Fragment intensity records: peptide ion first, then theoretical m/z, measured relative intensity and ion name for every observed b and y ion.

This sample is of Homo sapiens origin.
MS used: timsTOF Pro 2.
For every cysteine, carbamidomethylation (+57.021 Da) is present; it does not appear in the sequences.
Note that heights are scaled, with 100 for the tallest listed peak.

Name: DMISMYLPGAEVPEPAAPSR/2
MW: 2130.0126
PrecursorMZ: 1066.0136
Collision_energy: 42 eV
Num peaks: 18
359.204 84 y3
430.241 34 y4
447.191 47 b4
578.231 47 b5
598.331 33 y6
741.295 74 b6
824.426 91 y8
854.379 100 b7
923.495 36 y9
1008.453 40 b9
1052.537 50 y10
1079.490 9 b10
1180.596 22 y12
1208.533 30 b11
1277.648 78 y13
1307.601 39 b12
1390.733 44 y14
1553.796 8 y15

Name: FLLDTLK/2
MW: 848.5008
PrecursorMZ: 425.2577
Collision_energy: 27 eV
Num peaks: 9
260.197 8 y2
261.160 17 b2
361.245 12 y3
374.244 9 b3
476.271 2 y4
489.271 4 b4
589.356 100 y5
590.318 10 b5
702.440 39 y6

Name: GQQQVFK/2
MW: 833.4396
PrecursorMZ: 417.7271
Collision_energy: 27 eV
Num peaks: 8
294.181 55 y2
314.146 22 b3
393.250 51 y3
442.204 17 b4
521.308 44 y4
541.273 14 b5
649.367 100 y5
777.425 4 y6

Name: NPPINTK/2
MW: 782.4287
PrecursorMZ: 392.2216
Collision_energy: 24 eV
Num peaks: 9
248.160 1 y2
309.156 4 b3
362.203 6 y3
422.240 8 b4
475.287 12 y4
536.283 3 b5
572.340 100 y5
637.330 6 b6
669.393 7 y6

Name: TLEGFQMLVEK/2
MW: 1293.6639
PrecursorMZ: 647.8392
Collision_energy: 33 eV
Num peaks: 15
276.155 17 y2
344.182 13 b3
375.224 14 y3
401.203 8 b4
488.308 27 y4
548.271 15 b5
619.348 19 y5
676.330 3 b6
747.407 17 y6
807.371 7 b7
894.475 21 y7
920.455 7 b8
951.497 41 y8
1080.539 100 y9
1193.623 3 y10

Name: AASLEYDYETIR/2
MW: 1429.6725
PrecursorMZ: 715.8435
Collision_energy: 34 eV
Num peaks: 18
230.114 23 b3
288.203 10 y2
343.198 17 b4
389.251 11 y3
472.240 22 b5
518.293 19 y4
635.304 7 b6
681.357 37 y5
750.330 11 b7
796.384 65 y6
913.394 3 b8
959.447 100 y7
1042.436 7 b9
1088.490 77 y8
1143.484 11 b10
1201.573 14 y9
1256.568 9 b11
1288.606 6 y10

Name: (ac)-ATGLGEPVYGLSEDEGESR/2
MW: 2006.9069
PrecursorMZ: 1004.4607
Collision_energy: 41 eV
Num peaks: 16
272.124 72 b3
385.208 67 b4
442.230 49 b5
571.272 100 b6
577.258 51 y5
668.325 59 b7
692.285 57 y6
767.393 85 b8
821.327 64 y7
908.359 61 y8
930.457 25 b9
987.478 36 b10
1078.465 26 y10
1241.528 56 y11
1437.649 87 y13
1623.713 51 y15

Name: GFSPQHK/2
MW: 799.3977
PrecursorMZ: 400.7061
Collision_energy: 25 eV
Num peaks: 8
205.097 17 b2
284.172 52 y2
292.129 24 b3
412.230 35 y3
509.283 97 y4
517.241 30 b5
596.315 100 y5
743.383 38 y6

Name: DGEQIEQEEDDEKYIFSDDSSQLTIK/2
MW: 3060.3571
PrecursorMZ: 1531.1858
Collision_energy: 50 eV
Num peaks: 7
430.157 54 b4
474.329 42 y4
776.451 66 y7
891.478 46 y8
1240.606 100 y11
1288.481 24 b11
1353.690 22 y12

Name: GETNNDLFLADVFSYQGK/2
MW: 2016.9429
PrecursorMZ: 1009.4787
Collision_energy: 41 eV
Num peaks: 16
332.193 12 y3
402.162 36 b4
495.256 73 y4
582.288 83 y5
631.232 54 b6
729.357 90 y6
744.316 100 b7
828.425 99 y7
891.384 15 b8
943.452 55 y8
1004.468 57 b9
1014.489 33 y9
1075.505 39 b10
1127.573 71 y10
1274.642 24 y11
1502.753 31 y13